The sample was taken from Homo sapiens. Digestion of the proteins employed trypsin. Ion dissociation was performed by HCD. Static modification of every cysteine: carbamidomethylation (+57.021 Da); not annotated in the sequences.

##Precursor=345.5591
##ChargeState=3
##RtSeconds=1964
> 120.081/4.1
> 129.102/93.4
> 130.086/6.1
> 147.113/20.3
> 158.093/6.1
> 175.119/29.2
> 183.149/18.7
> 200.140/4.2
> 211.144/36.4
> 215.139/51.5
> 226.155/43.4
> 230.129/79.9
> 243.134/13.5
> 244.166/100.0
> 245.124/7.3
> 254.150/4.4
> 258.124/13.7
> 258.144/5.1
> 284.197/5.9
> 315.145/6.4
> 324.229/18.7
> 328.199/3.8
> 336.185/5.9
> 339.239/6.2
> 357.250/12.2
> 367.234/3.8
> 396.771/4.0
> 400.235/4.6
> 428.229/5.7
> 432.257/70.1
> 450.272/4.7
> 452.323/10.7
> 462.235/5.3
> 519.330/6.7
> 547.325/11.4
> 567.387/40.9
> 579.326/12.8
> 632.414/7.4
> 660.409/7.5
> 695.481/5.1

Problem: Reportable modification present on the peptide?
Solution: No reportable modification.

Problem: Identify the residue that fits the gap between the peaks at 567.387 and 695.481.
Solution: That is a gap of 128.094, so it matches lysine (K) (residue mass 128.095).

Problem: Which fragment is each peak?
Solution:
147.11,y(1) +K
244.17,y(2) +P
357.25,y(3) +I
567.39,y(5) +PI
284.20,y(5)²⁺
695.48,y(6) +K
396.77,y(7)²⁺ +P
243.13,b(2) +LE
129.10,y(1)-H2O
130.09,y(1)-NH3
226.16,y(2)-H2O
339.24,y(3)-H2O
452.32,y(4)-H2O
450.27,b(4)-H2O
547.33,b(5)-H2O
660.41,b(6)-H2O
215.14,a(2)
324.23,int(PII)

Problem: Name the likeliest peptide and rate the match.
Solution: LEPKPIIPK, almost certain